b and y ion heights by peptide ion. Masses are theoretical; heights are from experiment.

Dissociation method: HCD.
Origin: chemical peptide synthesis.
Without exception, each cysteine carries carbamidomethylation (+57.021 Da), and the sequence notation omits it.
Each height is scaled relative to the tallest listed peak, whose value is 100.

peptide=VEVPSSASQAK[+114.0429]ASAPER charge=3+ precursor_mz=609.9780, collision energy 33
175.119 5 y1
229.118 100 b2
328.187 8 b3
401.214 25 y3
436.733 4 y7(2+)
472.251 15 y4
536.281 1 y9(2+)
559.283 24 y5
579.797 2 y10(2+)
630.321 39 y6
658.831 5 y12(2+)
702.347 4 y13(2+)
750.874 63 y14(2+)
800.408 13 y15(2+)
872.458 21 y7
943.496 23 y8
1071.554 11 y9
1158.586 18 y10
1229.623 5 y11
1316.655 6 y12
1403.687 6 y13

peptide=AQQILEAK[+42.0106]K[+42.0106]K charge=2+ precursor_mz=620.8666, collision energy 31
147.113 5 y1
200.103 55 b2
317.218 25 y2
328.162 55 b3
400.747 4 y6(2+)
441.246 15 b4
487.324 22 y3
521.319 1 y8(2+)
554.330 1 b5
558.361 37 y4
687.404 52 y5
800.488 100 y6
913.572 50 y7
1041.630 42 y8

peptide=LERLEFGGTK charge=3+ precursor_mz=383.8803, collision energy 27
147.113 10 y1
200.121 2 b3(2+)
243.134 3 b2
248.160 6 y2
255.140 3 y5(2+)
305.182 6 y3
321.184 3 b5(2+)
362.203 25 y4
399.235 9 b3
454.253 22 y8(2+)
509.272 19 y5
512.319 4 b4
518.775 100 y9(2+)
638.314 3 y6
641.362 18 b5
751.398 2 y7
902.473 1 b8

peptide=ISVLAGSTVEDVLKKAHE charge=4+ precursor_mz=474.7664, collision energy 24
148.060 6 y1
201.123 29 b2
300.192 19 b3
356.156 2 y3
389.884 17 y10(3+)
412.753 7 y7(2+)
413.276 14 b4
423.566 25 y11(3+)
452.577 17 y12(3+)
470.267 85 y8(2+)
471.584 3 y13(3+)
484.313 6 b5
532.958 12 y15(3+)
534.788 71 y9(2+)
541.334 8 b6
565.981 10 y16(3+)
584.322 100 y10(2+)
594.991 6 y17(3+)
612.346 3 y5
628.366 2 b7
634.846 71 y11(2+)
678.362 19 y12(2+)
706.873 39 y13(2+)
742.391 37 y14(2+)
798.933 23 y15(2+)
1068.568 2 y9

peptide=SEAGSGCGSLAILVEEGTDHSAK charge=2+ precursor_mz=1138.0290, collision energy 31
147.113 5 y1
217.082 18 b2
288.119 9 b3
305.182 12 y3
432.173 8 b5
442.241 33 y4
557.268 14 y5
658.315 10 y6
715.337 37 y7
844.380 29 y8
906.362 6 b10
973.422 57 y9
977.399 14 b11
994.473 8 y20(2+)
1029.992 10 y21(2+)
1072.491 73 y10
1090.483 12 b12
1185.575 100 y11
1298.659 45 y12
1369.696 52 y13
1482.780 21 y14
1569.812 8 y15
1626.833 19 y16

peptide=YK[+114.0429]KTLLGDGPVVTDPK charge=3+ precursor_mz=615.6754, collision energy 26
136.074 6 immonium Y
147.113 4 y1
244.166 100 y2
359.193 2 y3
374.721 3 b5(2+)
378.219 10 y7(2+)
406.208 6 b2
406.729 5 y8(2+)
431.263 11 b6(2+)
459.774 4 b7(2+)
460.240 7 y4
464.243 1 y9(2+)
517.287 13 b8(2+)
534.303 2 b3
545.798 10 b9(2+)
549.295 2 y11(2+)
559.309 13 y5
594.325 5 b10(2+)
635.351 5 b4
643.859 19 b11(2+)
658.377 7 y6
693.393 15 b12(2+)
720.409 7 y14(2+)
743.917 4 b13(2+)
748.435 11 b5
755.430 15 y7
801.430 60 b14(2+)
812.451 14 y8
841.478 2 y15(2+)
861.519 12 b6
918.541 4 b7
927.478 8 y9
984.500 22 y10
1033.568 9 b8
1090.589 9 b9
1097.584 4 y11
1286.710 1 b11

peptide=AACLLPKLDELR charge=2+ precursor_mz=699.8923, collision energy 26
288.203 14 y2
303.112 26 b3
416.196 27 b4
417.246 7 y3
435.756 4 y7(2+)
492.298 3 y8(2+)
529.280 14 b5
532.273 2 y4
548.840 4 y9(2+)
628.855 20 y10(2+)
645.357 3 y5
664.374 6 y11(2+)
773.452 3 y6
870.504 100 y7
982.539 4 b9
983.588 19 y8
1096.672 7 y9
1111.582 6 b10
1256.703 1 y10

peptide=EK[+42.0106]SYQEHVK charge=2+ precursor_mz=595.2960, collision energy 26
147.113 19 y1
246.181 16 y2
300.155 28 b2
383.240 17 y3
387.187 7 b3
402.206 3 y6(2+)
445.722 11 y7(2+)
472.709 2 b7(2+)
512.283 20 y4
522.243 3 b8(2+)
530.775 17 y8(2+)
640.341 25 y5
803.405 27 y6
807.352 1 b6
890.437 100 y7
944.411 4 b7
1043.479 5 b8

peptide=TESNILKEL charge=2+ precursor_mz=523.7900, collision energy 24
132.102 15 y1
231.098 84 b2
261.145 10 y2
318.130 9 b3
389.239 34 y3
393.721 1 b7(2+)
408.745 4 y7(2+)
432.173 8 b4
458.243 22 b8(2+)
473.266 2 y8(2+)
502.324 37 y4
545.257 23 b5
615.408 10 y5
658.341 14 b6
729.451 13 y6
786.436 7 b7
816.483 100 y7
915.478 22 b8
945.525 4 y8

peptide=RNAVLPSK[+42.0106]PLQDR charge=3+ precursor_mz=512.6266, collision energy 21
175.119 1 y1
221.132 1 b4(2+)
277.674 2 b5(2+)
314.674 39 y5(2+)
326.200 7 b6(2+)
369.716 1 b7(2+)
399.727 5 y6(2+)
418.204 4 y3
441.257 12 b4
454.769 7 b8(2+)
491.769 44 y8(2+)
503.296 1 b9(2+)
531.289 3 y4
548.311 3 y9(2+)
554.341 50 b5
628.341 100 y5
738.426 8 b7
798.447 3 y6
885.479 3 y7
908.531 19 b8
982.532 7 y8

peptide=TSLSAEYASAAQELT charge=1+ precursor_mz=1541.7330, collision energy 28
460.240 7 b5
490.251 10 y4
561.288 8 y5
589.283 26 b6
719.357 29 y7
752.346 37 b7
790.394 18 y8
823.383 66 b8
910.415 37 b9
953.457 24 y9
981.452 50 b10
1052.490 74 b11
1082.500 7 y10
1153.537 4 y11
1180.548 37 b12
1309.591 100 b13
1422.675 31 b14

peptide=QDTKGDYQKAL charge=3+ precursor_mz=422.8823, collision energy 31
132.102 100 y1
203.139 53 y2
230.150 25 y4(2+)
311.682 13 y5(2+)
331.234 71 y3
459.293 38 y4
461.753 18 y8(2+)
512.277 25 y9(2+)
568.273 27 b10(2+)
569.791 15 y10(2+)
622.356 11 y5
645.284 16 b6
794.404 24 y7
808.347 15 b7
936.406 20 b8